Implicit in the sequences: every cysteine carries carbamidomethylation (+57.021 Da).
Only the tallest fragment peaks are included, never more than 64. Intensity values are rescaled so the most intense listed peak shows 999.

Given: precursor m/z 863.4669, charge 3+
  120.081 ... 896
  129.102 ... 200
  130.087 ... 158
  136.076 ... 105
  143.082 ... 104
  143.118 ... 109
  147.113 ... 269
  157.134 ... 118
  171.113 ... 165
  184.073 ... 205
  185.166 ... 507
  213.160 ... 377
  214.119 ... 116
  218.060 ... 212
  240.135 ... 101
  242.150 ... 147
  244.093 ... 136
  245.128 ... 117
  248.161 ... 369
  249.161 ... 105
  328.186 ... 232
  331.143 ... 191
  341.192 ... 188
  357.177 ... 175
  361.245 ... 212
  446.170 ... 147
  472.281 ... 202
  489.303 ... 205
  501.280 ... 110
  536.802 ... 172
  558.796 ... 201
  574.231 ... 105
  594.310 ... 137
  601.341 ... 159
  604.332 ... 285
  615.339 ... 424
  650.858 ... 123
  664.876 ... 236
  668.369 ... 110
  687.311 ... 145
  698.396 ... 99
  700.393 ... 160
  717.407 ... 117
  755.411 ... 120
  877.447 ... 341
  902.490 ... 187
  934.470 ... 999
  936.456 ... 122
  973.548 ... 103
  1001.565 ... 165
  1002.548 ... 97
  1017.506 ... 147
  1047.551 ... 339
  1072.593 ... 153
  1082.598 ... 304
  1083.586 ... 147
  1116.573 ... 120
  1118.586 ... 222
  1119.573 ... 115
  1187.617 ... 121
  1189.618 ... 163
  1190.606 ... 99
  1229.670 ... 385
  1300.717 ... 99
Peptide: VLDPSRPFLGFVAAAIGCLDQITK - 99%
Calculated monoisotopic mass: 2587.3832 Da; Share of listed intensity explained: 73%; Cleavages seen: 17 of 23; From protein: CTP synthase (pyr-7, Q7RZV2); Organism: Neurospora crassa; Observed mass: 2587.379 Da; Order not fixed by the main ion series: V1-L2, P4-R6, P7-G10
Fragment matches: 120.081 immonium F; 129.102 y1-H2O; 130.087 y1-NH3; 143.082 int(AA); 143.118 int(LG-CO); 147.113 y1; 171.113 int(LG); 185.166 a2; 213.160 b2; 214.119 int(AAA); 218.060 int(GC); 242.150 int(QI); 244.093 int(DQ); 245.128 int(PF); 248.161 y2; 328.186 b3; 331.143 int(IGC); 341.192 int(PSR); 357.177 int(LDQ); 361.245 y3; 446.170 int(GCLD); 472.281 y4-NH3; 489.303 y4; 604.332 y5; 615.339 b11^2+; 664.876 b12^2+; 668.369 b6; 698.396 int(PSRPFL); 700.393 b13^2+; 717.407 y6; 877.447 y7; 934.470 y8; 1047.551 y9; 1082.598 b10; 1118.586 y10; 1189.618 y11; 1229.670 b11

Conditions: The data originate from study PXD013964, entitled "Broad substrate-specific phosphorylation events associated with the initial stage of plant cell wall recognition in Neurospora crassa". The sample was sourced from Neurospora crassa. The sample was digested using trypsin. The mass spectrometer used for acquisition was Q Exactive.